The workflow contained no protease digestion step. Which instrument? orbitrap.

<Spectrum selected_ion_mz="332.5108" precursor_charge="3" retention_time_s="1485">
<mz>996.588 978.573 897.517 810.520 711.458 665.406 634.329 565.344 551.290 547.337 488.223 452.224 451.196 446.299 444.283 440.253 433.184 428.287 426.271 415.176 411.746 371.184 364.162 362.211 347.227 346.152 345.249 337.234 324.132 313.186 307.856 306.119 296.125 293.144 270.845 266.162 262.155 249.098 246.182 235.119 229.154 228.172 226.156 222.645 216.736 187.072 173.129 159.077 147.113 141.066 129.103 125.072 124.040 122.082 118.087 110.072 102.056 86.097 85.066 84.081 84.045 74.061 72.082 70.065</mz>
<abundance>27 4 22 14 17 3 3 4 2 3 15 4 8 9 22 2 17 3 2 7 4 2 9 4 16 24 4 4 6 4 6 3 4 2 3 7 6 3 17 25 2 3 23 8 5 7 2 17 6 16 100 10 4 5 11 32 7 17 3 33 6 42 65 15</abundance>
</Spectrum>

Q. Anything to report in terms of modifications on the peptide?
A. No, nothing to report.

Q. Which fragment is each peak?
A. 74.061: imm(T), 84.081: imm(K-NH3), 110.072: imm(H), 235.119: b2, 346.152: b3-H2O, 444.283: y4, 86.097: imm(L/I), 433.184: b4-H2O, 347.227: y3, 70.065: imm(P), 364.162: b3, 451.196: b4, 222.645: y4++, 102.056: imm(E), 84.045: imm(E-H2O), 313.186: internal PKS, 426.271: y4-H2O

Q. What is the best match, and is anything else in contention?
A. HPESTPKSL
Confidence: firm, 99%
Looks chimeric with: GEHKVTVKV (3+), giving 118.087: y1, 187.072: b2, 246.182: y2, 324.132: b3, 345.249: y3, 446.299: y4, 452.224: b4, 810.520: y7